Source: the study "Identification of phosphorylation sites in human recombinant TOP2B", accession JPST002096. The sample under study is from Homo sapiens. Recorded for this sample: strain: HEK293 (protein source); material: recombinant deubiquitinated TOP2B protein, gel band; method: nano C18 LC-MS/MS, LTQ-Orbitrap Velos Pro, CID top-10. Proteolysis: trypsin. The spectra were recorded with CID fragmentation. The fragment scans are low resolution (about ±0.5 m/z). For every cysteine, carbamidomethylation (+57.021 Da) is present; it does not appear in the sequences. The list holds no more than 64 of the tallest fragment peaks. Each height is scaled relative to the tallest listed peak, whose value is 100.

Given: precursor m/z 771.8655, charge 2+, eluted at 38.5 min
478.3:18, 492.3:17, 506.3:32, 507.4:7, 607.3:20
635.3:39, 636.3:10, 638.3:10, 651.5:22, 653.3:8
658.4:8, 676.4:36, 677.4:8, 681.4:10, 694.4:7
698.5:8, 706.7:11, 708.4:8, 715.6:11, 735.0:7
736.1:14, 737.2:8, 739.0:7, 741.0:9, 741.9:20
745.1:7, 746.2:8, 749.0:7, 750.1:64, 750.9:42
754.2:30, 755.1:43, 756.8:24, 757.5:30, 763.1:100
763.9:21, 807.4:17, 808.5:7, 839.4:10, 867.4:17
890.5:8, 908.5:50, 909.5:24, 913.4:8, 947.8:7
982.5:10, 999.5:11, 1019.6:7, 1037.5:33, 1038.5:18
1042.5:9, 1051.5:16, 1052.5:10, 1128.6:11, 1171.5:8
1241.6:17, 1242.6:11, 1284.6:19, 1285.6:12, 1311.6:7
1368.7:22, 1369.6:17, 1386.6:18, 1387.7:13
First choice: LQLEETMPSPYGR + a sodium ion in place of a proton (+21.982 Da) (site open)
Estimated confidence: 90%
Protein: DNA topoisomerase 2-beta (TOP2B, Q02880); Protein positions: 1228-1240; Protein's organism: Homo sapiens
Identified fragments:
| m/z | ion |
|---|---|
| 478.3 | a4+ |
| 492.3 | y4+ |
| 506.3 | b4+ |
| 507.4 | b4+ M+1 |
| 607.3 | a5+ |
| 635.3 | b5+ |
| 636.3 | b5+ M+1 |
| 651.5 | y11++ |
| 658.4 | y6-H2O+ |
| 676.4 | y6+ |
| 677.4 | y6+ M+1 |
| 708.4 | a6+ |
| 715.6 | y12++ |
| 763.1 | parent-H2O++ |
| 807.4 | y7+ |
| 808.5 | y7+ M+1 |
| 839.4 | a7+ |
| 867.4 | b7+ |
| 890.5 | y8-H2O+ |
| 908.5 | y8+ |
| 909.5 | y8+ M+1 |
| 1019.6 | y9-H2O+ |
| 1037.5 | y9+ |
| 1038.5 | y9+ M+1 |
| 1051.5 | b9+ |
| 1052.5 | b9+ M+1 |
| 1171.5 | y10-NH3+ |
| 1284.6 | y11-NH3+ |
| 1285.6 | y11-NH3+ M+1 |
| 1311.6 | b11+ |
| 1368.7 | b12+ |
| 1369.6 | b12+ M+1 |